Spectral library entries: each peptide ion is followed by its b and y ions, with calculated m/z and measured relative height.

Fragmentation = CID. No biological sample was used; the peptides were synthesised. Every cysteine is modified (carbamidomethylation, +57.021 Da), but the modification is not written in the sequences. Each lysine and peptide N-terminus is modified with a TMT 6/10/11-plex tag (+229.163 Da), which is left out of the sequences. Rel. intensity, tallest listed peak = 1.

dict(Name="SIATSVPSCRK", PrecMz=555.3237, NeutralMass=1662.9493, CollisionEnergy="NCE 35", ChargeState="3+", mz_array=[266.692, 317.202, 346.707, 376.276, 390.223, 430.286, 438.750, 488.284, 501.323, 531.800, 532.377, 582.324, 602.371, 617.842, 644.848, 674.384, 689.403, 692.407, 779.440, 788.472, 876.492, 972.556, 975.561, 1062.593, 1132.587, 1163.640], intensity_array=[0.03, 0.23, 0.07, 0.27, 0.01, 1.00, 0.44, 0.09, 0.25, 0.26, 0.09, 0.27, 0.17, 0.65, 0.27, 0.45, 0.55, 0.02, 0.03, 0.42, 0.45, 0.02, 0.04, 0.04, 0.01, 0.03], annotation=["y2(2+)", "b1", "y3(2+)", "y1", "y4(2+)", "b2", "y5(2+)", "y6(2+)", "b3", "y7(2+)", "y2", "y8(2+)", "b4", "y9(2+)", "b10(2+)", "y10(2+)", "b5", "y3", "y4", "b6", "y5", "b8", "y6", "y7", "b9", "y8"])

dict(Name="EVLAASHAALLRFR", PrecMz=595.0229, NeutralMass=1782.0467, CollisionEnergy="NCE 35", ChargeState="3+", mz_array=[175.119, 296.190, 322.187, 352.732, 359.213, 388.250, 423.769, 458.281, 469.269, 478.288, 492.299, 504.787, 535.815, 540.306, 571.365, 596.848, 606.852, 642.402, 653.390, 663.394, 704.457, 712.928, 713.440, 731.441, 775.494, 800.472, 804.975, 846.531, 937.530, 1070.622], intensity_array=[0.07, 0.02, 0.15, 0.05, 0.16, 0.05, 0.08, 0.11, 0.77, 0.10, 0.21, 1.00, 0.13, 0.84, 0.36, 0.03, 0.16, 0.28, 0.10, 0.33, 0.18, 0.36, 0.62, 0.49, 0.36, 0.66, 0.77, 0.26, 0.02, 0.02], annotation=["y1", "y4(2+)", "y2", "y5(2+)", "b1", "y6(2+)", "y7(2+)", "b2", "b7(2+)", "y3", "y8(2+)", "b8(2+)", "y9(2+)", "b9(2+)", "b3", "b10(2+)", "y11(2+)", "b4", "b11(2+)", "y12(2+)", "y5", "y13(2+)", "b5", "b12(2+)", "y6", "b6", "b13(2+)", "y7", "b7", "y9"])

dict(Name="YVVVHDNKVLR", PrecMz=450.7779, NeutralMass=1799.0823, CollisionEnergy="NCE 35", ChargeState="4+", mz_array=[175.119, 286.862, 288.203, 370.891, 372.768, 387.271, 393.234, 403.914, 414.252, 429.790, 436.936, 469.959, 471.766, 487.303, 492.302, 504.969, 528.787, 542.664, 555.833, 591.370, 605.367, 654.901, 690.439, 704.435, 744.529], intensity_array=[0.13, 0.01, 0.08, 0.76, 0.06, 0.03, 0.05, 0.15, 0.12, 0.44, 0.07, 0.03, 0.22, 0.90, 0.23, 0.26, 0.06, 0.17, 1.00, 0.45, 0.35, 0.03, 0.31, 0.02, 0.05], annotation=["y1", "y5(3+)", "y2", "y7(3+)", "y4(2+)", "y3", "b1", "y8(3+)", "b5(2+)", "y5(2+)", "y9(3+)", "y10(3+)", "b6(2+)", "y6(2+)", "b2", "b9(3+)", "b7(2+)", "b10(3+)", "y7(2+)", "b3", "y8(2+)", "y9(2+)", "b4", "y10(2+)", "y4"])

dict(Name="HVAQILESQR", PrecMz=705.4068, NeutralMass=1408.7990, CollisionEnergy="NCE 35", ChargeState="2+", mz_array=[303.178, 367.229, 373.214, 390.210, 446.284, 466.298, 510.806, 519.252, 537.335, 554.322, 618.351, 632.336, 665.393, 745.420, 778.477, 873.479, 891.561, 944.516, 1020.604, 1043.584, 1107.636, 1235.695], intensity_array=[0.02, 0.62, 0.07, 0.48, 0.04, 0.46, 0.04, 0.12, 0.29, 0.04, 0.06, 0.18, 0.37, 0.20, 0.38, 0.24, 0.30, 1.00, 0.55, 0.97, 0.05, 0.10], annotation=["y2", "b1", "y6(2+)", "y3", "b6(2+)", "b2", "b7(2+)", "y4", "b3", "b8(2+)", "b9(2+)", "y5", "b4", "y6", "b5", "y7", "b6", "y8", "b7", "y9", "b8", "b9"])

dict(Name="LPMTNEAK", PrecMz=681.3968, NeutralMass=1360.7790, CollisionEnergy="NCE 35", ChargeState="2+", mz_array=[343.254, 345.703, 376.276, 447.313, 510.273, 571.348, 576.355, 690.398, 786.438, 791.446, 915.481, 922.487, 986.518, 1019.539], intensity_array=[0.50, 0.03, 0.13, 0.16, 0.15, 0.03, 0.04, 0.04, 0.02, 0.08, 0.08, 0.02, 0.08, 1.00], annotation=["b1", "y4(2+)", "y1", "y2", "y7(2+)", "b3", "y3", "y4", "b5", "y5", "b6", "y6", "b7", "y7"])

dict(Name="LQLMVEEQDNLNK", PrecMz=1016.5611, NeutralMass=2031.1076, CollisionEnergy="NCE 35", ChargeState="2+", mz_array=[343.254, 376.276, 471.313, 490.319, 584.397, 603.403, 715.437, 717.446, 814.506, 832.473, 845.438, 943.548, 960.531, 1072.591, 1089.574, 1200.650, 1218.616, 1315.677, 1317.685, 1429.719, 1448.725, 1542.803, 1561.809, 1656.846, 1689.868], intensity_array=[0.15, 0.21, 0.36, 0.21, 0.38, 0.10, 0.57, 1.00, 0.58, 0.19, 0.02, 0.50, 0.35, 0.33, 0.40, 0.23, 0.50, 0.91, 0.47, 0.12, 0.35, 0.18, 0.24, 0.23, 0.13], annotation=["b1", "y1", "b2", "y2", "b3", "y3", "b4", "y4", "b5", "y5", "y12(2+)", "b6", "y6", "b7", "y7", "b8", "y8", "b9", "y9", "b10", "y10", "b11", "y11", "b12", "y12"])

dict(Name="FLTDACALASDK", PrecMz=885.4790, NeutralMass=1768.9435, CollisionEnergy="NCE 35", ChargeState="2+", mz_array=[376.276, 377.239, 490.323, 491.303, 578.335, 591.370, 649.372, 706.397, 762.456, 777.434, 833.493, 937.465, 993.524, 1008.502, 1064.561, 1121.586, 1179.588, 1192.623, 1279.655, 1280.635, 1393.719, 1394.682], intensity_array=[0.53, 0.23, 0.16, 0.09, 0.17, 0.11, 0.29, 1.00, 0.16, 0.14, 0.15, 0.16, 0.17, 0.19, 0.79, 0.20, 0.15, 0.16, 0.04, 0.19, 0.16, 0.48], annotation=["y1", "b1", "b2", "y2", "y3", "b3", "y4", "b4", "y5", "b5", "y6", "b6", "y7", "b7", "y8", "b8", "y9", "b9", "b10", "y10", "y11", "b11"])

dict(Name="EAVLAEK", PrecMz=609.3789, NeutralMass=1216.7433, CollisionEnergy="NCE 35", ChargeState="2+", mz_array=[345.223, 359.213, 376.276, 430.250, 505.318, 529.318, 576.355, 642.402, 689.440, 713.440, 788.508, 842.482, 859.545], intensity_array=[0.02, 0.48, 0.65, 0.66, 0.39, 1.00, 0.82, 0.61, 0.98, 0.41, 0.50, 0.46, 0.62], annotation=["y4(2+)", "b1", "y1", "b2", "y2", "b3", "y3", "b4", "y4", "b5", "y5", "b6", "y6"])